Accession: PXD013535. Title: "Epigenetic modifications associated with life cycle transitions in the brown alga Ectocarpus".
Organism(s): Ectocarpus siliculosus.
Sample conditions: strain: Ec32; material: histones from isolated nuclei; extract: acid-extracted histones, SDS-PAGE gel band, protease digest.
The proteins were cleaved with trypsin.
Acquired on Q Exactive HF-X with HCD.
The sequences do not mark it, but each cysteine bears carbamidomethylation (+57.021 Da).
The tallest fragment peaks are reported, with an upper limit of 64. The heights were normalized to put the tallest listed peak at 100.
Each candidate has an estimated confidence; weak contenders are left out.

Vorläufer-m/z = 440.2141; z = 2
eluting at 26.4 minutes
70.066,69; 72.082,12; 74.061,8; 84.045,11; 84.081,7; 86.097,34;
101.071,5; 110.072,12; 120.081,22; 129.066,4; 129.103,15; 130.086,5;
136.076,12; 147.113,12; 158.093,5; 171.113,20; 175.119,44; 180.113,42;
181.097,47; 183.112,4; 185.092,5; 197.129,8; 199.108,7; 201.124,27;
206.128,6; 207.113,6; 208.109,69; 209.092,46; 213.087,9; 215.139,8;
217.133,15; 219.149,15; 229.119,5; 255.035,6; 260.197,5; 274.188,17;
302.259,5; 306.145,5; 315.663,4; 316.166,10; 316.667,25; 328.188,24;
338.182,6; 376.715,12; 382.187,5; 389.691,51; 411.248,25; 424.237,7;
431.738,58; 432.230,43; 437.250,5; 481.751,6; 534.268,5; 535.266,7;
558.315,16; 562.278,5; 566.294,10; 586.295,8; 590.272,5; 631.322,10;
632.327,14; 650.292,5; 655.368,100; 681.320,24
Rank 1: TPDEVYR
How sure: confident, 99%
PTMs: none; Formula: C38H58N10O14; Error: +0.3 ppm; Backbone bonds with an ion: 6 of 6; Source protein: Proline iminopeptidase (Esi_0139_0013, D7FJZ2); Neutral mass: 878.414 Da; Order not fixed by the main ion series: none
Fragment matches:
70.066,69 immonium P; 72.082,12 immonium V; 74.061,8 a1; 84.045,11 immonium E-H2O; 84.081,7 none; 86.097,34 none;
101.071,5 none; 110.072,12 none; 120.081,22 none; 129.066,4 none; 129.103,15 none; 130.086,5 none;
136.076,12 immonium Y; 147.113,12 none; 158.093,5 y1-NH3; 171.113,20 a2; 175.119,44 y1; 180.113,42 none;
181.097,47 b2-H2O; 183.112,4 none; 185.092,5 none; 197.129,8 none; 199.108,7 b2; 201.124,27 none;
206.128,6 none; 207.113,6 none; 208.109,69 none; 209.092,46 none; 213.087,9 none; 215.139,8 none;
217.133,15 none; 219.149,15 none; 229.119,5 none; 255.035,6 none; 260.197,5 none; 274.188,17 none;
302.259,5 none; 306.145,5 none; 315.663,4 none; 316.166,10 none; 316.667,25 none; 328.188,24 none;
338.182,6 y2; 376.715,12 none; 382.187,5 none; 389.691,51 y6++; 411.248,25 none; 424.237,7 none;
431.738,58 none; 432.230,43 none; 437.250,5 y3; 481.751,6 none; 534.268,5 none; 535.266,7 none;
558.315,16 none; 562.278,5 none; 566.294,10 y4; 586.295,8 none; 590.272,5 none; 631.322,10 none;
632.327,14 none; 650.292,5 none; 655.368,100 none; 681.320,24 y5